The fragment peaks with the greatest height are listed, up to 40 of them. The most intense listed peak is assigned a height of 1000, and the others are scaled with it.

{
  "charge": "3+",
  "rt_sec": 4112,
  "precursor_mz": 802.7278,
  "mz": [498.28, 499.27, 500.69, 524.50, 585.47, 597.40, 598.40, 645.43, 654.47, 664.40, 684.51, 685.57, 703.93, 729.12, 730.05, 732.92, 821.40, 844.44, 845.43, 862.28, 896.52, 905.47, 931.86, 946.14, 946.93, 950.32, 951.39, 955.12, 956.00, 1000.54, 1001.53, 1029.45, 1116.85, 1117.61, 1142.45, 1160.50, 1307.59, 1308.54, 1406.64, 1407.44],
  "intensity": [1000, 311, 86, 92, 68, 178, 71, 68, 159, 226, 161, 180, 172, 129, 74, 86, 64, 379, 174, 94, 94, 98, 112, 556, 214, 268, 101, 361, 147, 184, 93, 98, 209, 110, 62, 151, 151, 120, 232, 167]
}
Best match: LC[+57.0215]ESSDEEPLFVGVC[+57.0215]SVPLIR (probable)
Modifications: carbamidomethylation on C2 and carbamidomethylation on C15 | Precursor error: +0.4 ppm | Bond coverage: 10 of 20 | Protein: Flagellar attachment zone protein 1 conserved domain-containing protein (TCDM_05004, V5AZQ0) | Location: 38-58 | Stretches of unproven order: L1-E7, P9-L10, G13-V14, P18-I20
Ion assignments:
498.28 → y4
597.40 → y5
684.51 → y6
844.44 → y7
1000.54 → y9
500.69 → y9++
729.12 → y13++
821.40 → b7
950.32 → b8
1160.50 → b10
1307.59 → b11
654.47 → b11++
1406.64 → b12
703.93 → b12++
862.28 → b15++
905.47 → b16++
955.12 → b17++
1116.85 → b20++
1029.45 → b9-H2O
1142.45 → b10-H2O
645.43 → b11-H2O++
896.52 → b16-H2O++
946.14 → b17-H2O++
499.27 → y4 iso1
598.40 → y5 iso1
845.43 → y7 iso1
951.39 → b8 iso1
1001.53 → y9 iso1
1308.54 → b11 iso1
1407.44 → b12 iso1

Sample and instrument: Sample: Trypanosoma cruzi Dm28c. Experimental condition: strain: Dm28c; genotype: wild type. Proteins were proteolysed with trypsin. Acquired on LTQ Orbitrap XL ETD. The fragment scans are low resolution (about ±0.5 m/z).